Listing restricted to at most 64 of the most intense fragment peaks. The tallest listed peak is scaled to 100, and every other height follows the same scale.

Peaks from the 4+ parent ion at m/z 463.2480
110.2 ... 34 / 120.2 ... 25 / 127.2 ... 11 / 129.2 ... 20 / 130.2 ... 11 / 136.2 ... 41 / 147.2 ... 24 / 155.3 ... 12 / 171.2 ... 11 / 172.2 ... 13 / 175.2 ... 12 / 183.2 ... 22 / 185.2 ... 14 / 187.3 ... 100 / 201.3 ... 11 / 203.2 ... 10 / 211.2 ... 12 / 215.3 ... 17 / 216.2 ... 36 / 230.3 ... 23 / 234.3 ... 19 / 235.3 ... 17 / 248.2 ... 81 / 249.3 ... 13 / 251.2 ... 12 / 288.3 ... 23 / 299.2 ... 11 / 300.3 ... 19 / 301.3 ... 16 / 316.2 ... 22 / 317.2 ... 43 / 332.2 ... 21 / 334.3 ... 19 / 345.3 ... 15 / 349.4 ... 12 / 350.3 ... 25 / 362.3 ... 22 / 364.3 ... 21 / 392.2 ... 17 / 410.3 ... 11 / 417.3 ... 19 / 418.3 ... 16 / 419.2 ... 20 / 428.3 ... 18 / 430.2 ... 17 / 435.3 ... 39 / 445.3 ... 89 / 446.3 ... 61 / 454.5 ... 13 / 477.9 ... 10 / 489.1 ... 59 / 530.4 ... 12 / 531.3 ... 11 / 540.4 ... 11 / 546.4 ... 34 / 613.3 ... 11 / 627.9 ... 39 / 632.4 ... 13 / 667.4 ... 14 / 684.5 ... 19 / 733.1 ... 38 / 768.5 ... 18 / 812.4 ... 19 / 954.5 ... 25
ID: TLGNPLYHWTHLELR (75%); else TIGNPLYHWTHLELR (20%)
The I/L forms fit the peaks equally well.
Peak labels, taking the likeliest candidate:
110.2 ... 34 [immonium H] / 120.2 ... 25 [?] / 127.2 ... 11 [?] / 129.2 ... 20 [?] / 130.2 ... 11 [?] / 136.2 ... 41 [immonium Y] / 147.2 ... 24 [?] / 155.3 ... 12 [?] / 171.2 ... 11 [?] / 172.2 ... 13 [?] / 175.2 ... 12 [y1] / 183.2 ... 22 [?] / 185.2 ... 14 [?] / 187.3 ... 100 [a2] / 201.3 ... 11 [?] / 203.2 ... 10 [?] / 211.2 ... 12 [?] / 215.3 ... 17 [b2] / 216.2 ... 36 [?] / 230.3 ... 23 [?] / 234.3 ... 19 [?] / 235.3 ... 17 [?] / 248.2 ... 81 [?] / 249.3 ... 13 [?] / 251.2 ... 12 [?] / 288.3 ... 23 [y2] / 299.2 ... 11 [?] / 300.3 ... 19 [?] / 301.3 ... 16 [?] / 316.2 ... 22 [?] / 317.2 ... 43 [?] / 332.2 ... 21 [?] / 334.3 ... 19 [y5++] / 345.3 ... 15 [?] / 349.4 ... 12 [?] / 350.3 ... 25 [?] / 362.3 ... 22 [?] / 364.3 ... 21 [?] / 392.2 ... 17 [?] / 410.3 ... 11 [?] / 417.3 ... 19 [y3] / 418.3 ... 16 [?] / 419.2 ... 20 [?] / 428.3 ... 18 [?] / 430.2 ... 17 [?] / 435.3 ... 39 [?] / 445.3 ... 89 [?] / 446.3 ... 61 [?] / 454.5 ... 13 [?] / 477.9 ... 10 [y7++] / 489.1 ... 59 [y11+++] / 530.4 ... 12 [y4] / 531.3 ... 11 [?] / 540.4 ... 11 [?] / 546.4 ... 34 [y8++] / 613.3 ... 11 [?] / 627.9 ... 39 [y9++] / 632.4 ... 13 [?] / 667.4 ... 14 [y5] / 684.5 ... 19 [y10++] / 733.1 ... 38 [y11++] / 768.5 ... 18 [y6] / 812.4 ... 19 [?] / 954.5 ... 25 [y7]

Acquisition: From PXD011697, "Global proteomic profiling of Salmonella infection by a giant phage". The sample was obtained from Salmonella phage SPN3US. Recorded for this sample: material: cells; medium: M9CA medium with glucose. Protein digestion was performed with trypsin. Instrument used: Orbitrap Fusion Lumos. Low-resolution MS/MS; allow 0.5 m/z on fragment masses.